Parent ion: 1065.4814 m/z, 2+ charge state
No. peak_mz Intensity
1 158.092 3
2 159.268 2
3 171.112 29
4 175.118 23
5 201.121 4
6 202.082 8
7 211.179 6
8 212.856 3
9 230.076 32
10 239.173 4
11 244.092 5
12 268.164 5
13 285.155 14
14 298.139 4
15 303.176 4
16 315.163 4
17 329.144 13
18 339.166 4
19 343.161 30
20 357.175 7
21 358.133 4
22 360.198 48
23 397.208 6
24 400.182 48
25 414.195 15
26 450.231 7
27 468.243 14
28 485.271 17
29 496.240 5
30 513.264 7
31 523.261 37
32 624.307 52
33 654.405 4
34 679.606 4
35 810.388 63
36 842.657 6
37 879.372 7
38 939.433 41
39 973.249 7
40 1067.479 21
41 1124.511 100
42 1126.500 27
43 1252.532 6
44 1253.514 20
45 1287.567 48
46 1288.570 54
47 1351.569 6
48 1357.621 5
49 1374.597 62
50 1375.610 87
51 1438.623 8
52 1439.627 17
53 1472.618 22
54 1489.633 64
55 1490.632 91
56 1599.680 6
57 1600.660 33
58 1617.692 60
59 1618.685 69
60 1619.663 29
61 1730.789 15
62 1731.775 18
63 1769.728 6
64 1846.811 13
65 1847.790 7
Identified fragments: 158.09 [y1-NH3], 171.11 [b2], 175.12 [y1], 202.08 [internal ND-CO], 230.08 [internal ND], 244.09 [internal QD], 285.16 [b3], 303.18 [y2], 329.14 [internal VND], 343.16 [internal NDL], 357.18 [internal DLQ], 360.20 [y3], 400.18 [b4], 485.27 [a5], 496.24 [b5-NH3], 513.26 [b5], 523.26 [y4], 624.31 [y5], 810.39 [y6], 939.43 [y7], 1067.48 [y8], 1124.51 [y9], 1287.57 [y10], 1288.57 [y10 isotope], 1374.60 [y11], 1375.61 [y11 isotope], 1472.62 [y12-NH3], 1489.63 [y12], 1490.63 [y12 isotope], 1599.68 [y13-H2O], 1600.66 [y13-NH3], 1617.69 [y13], 1618.69 [y13 isotope], 1730.79 [y14]
Sequences that fit:
#1 AVNDLQDSYGQEWTYGQR (99%)
Modified residues: none
Theoretical neutral mass: 2128.9450 Da
Mass error: +1.5 ppm
Explained intensity: 82%
Cleavages seen: 16 of 17
Order taken from the database: A1-V2

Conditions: The sample comes from Mytilus edulis. Experimental condition: material: digestive gland mitochondria; extract: phosphoprotein enrichment; treatment: normoxic control. The protease here was trypsin. Acquisition was done on Q Exactive.